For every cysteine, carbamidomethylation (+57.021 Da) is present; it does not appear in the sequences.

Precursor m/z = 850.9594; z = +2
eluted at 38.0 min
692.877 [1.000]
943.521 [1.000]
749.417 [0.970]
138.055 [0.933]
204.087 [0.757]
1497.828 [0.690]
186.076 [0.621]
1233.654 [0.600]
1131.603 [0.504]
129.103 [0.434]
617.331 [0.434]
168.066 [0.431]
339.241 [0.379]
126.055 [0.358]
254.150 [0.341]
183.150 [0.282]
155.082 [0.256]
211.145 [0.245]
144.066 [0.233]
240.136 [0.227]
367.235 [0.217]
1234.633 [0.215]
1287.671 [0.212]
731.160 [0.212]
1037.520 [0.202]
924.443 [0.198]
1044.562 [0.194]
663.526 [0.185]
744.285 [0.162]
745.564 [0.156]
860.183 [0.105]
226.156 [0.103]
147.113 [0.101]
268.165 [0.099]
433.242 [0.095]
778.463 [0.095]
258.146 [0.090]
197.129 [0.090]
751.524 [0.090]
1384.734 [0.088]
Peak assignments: {"147.11": "y1 +K", "433.24": "y4 +GTQ", "943.52": "y9", "1044.56": "y10 +T", "1131.60": "y11 +S", "1384.73": "y14 +PGV", "692.88": "y14^2", "211.15": "b2 +IP", "268.17": "b3 +G", "367.24": "b4 +V", "129.10": "y1-H2O", "258.15": "y2-NH3", "183.15": "a2", "339.24": "a4", "138.06": "ox HexNAc fragment", "144.07": "ox HexNAc fragment", "168.07": "ox HexNAc-2H2O", "186.08": "ox HexNAc-H2O", "204.09": "ox HexNAc", "749.42": "Y0^2", "1497.83": "Y0", "155.08": "internal-PG", "254.15": "internal-PGV"}
Assignment: IPGVSTPQTLAGTQK and O-linked sugar of composition HexNAc1 (+203.079 Da), position not fixed by the fragments
Probability: 90%

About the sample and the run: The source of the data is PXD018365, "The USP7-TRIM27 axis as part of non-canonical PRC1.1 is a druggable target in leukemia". Organism of origin: Homo sapiens. Recorded for this sample: strain: K562; genotype: expressing GFP-RING1B; treatment: vehicle (DMSO); extract: GFP-Trap pull-down. The peptides come from proteins digested with trypsin. The mass spectrometer used was Q Exactive, with HCD as the fragmentation method.